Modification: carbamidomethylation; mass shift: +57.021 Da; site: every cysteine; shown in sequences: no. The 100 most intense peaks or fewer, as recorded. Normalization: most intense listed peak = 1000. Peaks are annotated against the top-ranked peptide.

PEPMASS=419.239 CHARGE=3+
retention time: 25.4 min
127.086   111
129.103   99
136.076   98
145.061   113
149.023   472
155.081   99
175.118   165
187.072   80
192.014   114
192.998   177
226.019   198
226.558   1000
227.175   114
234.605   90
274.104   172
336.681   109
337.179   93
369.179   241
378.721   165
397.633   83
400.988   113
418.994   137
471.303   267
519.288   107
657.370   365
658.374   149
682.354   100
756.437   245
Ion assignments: 145.061 (b2); 175.118 (y1); 274.104 (b3); 369.179 (b4-H2O); 378.721 (y7++); 471.303 (y4); 657.370 (y6); 658.374 (y6 isotope); 756.437 (y7)
Peptide: SGEILVGEPAKR, confident, 99%
PTMs: none; Elemental formula: C54H94N16O18; Monoisotopic mass: 1254.6932 Da; Share of listed intensity explained: 36%; Bonds covered: 6 of 11; Organism: Fervidobacterium gondwanense; Precursor neutral mass: 1254.695 Da

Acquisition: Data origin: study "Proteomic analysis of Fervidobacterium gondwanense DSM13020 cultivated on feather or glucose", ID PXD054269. Source species: Fervidobacterium gondwanense DSM 13020. Sample conditions: strain: DSM 13020; genome: CP126501. Digestion protease: trypsin. Measurements were performed with Orbitrap Exploris 480 as the instrument.